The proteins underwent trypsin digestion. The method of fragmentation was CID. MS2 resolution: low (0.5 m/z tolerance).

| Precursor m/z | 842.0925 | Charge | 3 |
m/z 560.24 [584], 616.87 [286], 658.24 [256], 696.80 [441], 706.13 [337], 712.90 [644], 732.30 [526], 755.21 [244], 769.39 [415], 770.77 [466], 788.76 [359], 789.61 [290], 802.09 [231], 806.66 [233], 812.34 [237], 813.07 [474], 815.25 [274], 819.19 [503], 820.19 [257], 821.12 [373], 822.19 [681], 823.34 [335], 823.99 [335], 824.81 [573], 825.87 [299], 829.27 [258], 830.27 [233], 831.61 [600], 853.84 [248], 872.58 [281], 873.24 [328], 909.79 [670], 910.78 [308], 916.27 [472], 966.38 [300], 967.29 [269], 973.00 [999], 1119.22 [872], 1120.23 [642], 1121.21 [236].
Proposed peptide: SDYQVIIELAC[Carbamidomethyl]IPSAEEQLAFK - 0.90
Monoisotopic mass: 2523.2567 Da
Bond coverage: 8 of 21
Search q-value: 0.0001
Order not fixed by the main ion series: S1-V5, P13-K22
Assigned peaks: {"y(11)++": 616.87, "y(12)++": 696.80, "b(6)+": 706.13, "y(13)++": 732.30, "y(14)++": 788.76, "b(7)+": 819.19, "b(7)+ iso1": 820.19, "y(15)++": 853.84, "y(16)++": 909.79, "y(17)++": 966.38, "y(10)+": 1119.22, "y(10)+ iso1": 1120.23}